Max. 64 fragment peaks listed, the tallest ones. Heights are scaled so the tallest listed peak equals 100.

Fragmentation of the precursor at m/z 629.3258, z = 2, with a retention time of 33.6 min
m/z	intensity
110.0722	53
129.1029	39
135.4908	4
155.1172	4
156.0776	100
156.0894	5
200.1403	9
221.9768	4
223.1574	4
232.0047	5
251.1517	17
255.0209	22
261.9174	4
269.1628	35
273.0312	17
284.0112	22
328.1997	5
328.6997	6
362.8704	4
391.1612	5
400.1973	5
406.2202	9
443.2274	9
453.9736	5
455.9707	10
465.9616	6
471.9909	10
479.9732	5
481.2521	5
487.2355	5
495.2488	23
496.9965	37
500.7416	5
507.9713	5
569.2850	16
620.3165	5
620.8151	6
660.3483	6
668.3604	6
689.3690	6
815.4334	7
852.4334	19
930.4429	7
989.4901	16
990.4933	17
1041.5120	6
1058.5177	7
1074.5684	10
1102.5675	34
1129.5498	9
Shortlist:
1. KAQDFVYHLH, 99%
Molecular formula: C59H84N16O15; Calculated mass: 1256.6302 Da; Precursor error: +5.4 ppm; Intensity explained: 62%; Backbone bonds with an ion: 9 of 9; Protein match: LIM/homeobox protein Lhx4 (LHX4, Q969G2); Protein positions: 104-113; Species: Homo sapiens; Residues the ladder does not order: none
Ion assignments:
| m/z | ion |
|---|---|
| 110.07 | imm. H |
| 156.08 | y1 |
| 200.14 | b2 |
| 251.15 | y2-H2O |
| 269.16 | y2 |
| 328.20 | b3 |
| 391.16 | internal QDF |
| 400.20 | internal VYH |
| 406.22 | y3 |
| 443.23 | b4 |
| 495.25 | b8²⁺ |
| 569.29 | y4 |
| 620.32 | prec-H2O²⁺ |
| 620.82 | prec-NH3²⁺ |
| 668.36 | y5 |
| 689.37 | b6 |
| 815.43 | y6 |
| 852.43 | b7 |
| 930.44 | y7 |
| 989.49 | b8 |
| 990.49 | b8 iso1 |
| 1058.52 | y8 |
| 1102.57 | b9 |
| 1129.55 | y9 |

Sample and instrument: Sample origin: Homo sapiens. Fragmentation technique: HCD.